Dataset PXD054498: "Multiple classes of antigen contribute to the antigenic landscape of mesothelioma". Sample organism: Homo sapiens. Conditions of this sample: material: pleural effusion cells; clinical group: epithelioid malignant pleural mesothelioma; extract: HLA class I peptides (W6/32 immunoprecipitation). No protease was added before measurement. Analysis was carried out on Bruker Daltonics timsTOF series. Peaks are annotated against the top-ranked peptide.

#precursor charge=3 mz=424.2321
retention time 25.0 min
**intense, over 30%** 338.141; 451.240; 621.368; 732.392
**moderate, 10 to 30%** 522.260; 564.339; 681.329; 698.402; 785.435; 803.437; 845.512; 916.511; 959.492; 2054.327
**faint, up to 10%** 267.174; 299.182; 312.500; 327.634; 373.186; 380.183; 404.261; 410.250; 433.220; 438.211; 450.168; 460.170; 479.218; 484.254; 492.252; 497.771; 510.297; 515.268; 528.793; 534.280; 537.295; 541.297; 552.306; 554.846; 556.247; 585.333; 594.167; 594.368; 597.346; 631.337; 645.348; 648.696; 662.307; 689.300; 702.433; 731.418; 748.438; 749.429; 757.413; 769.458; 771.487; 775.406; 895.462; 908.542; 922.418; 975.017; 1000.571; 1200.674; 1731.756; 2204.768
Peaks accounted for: 564.339 = y4, 621.368 = y5 +G, 749.429 = y6 +Q, 338.141 = b3 +AEH, 451.240 = b4 +I, 522.260 = b5 +A, 732.392 = y6-NH3, 803.437 = y7-NH3, 916.511 = y8-NH3, 433.220 = b4-H2O, 959.492 = b9-NH3, 380.183 = internal-EHI
Putative peptide: AEHIAQGLRLY
Reliability: very high
Chemical formula: C57H91N17O16
Calculated mass: 1269.6830 Da
Backbone bonds with an ion: 5 of 10
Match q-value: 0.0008
From protein: Tyrosine-protein kinase BTK (BTK, Q06187)
Measured neutral mass: 1269.674 Da
Order not fixed by the main ion series: A1-H3, L8-Y11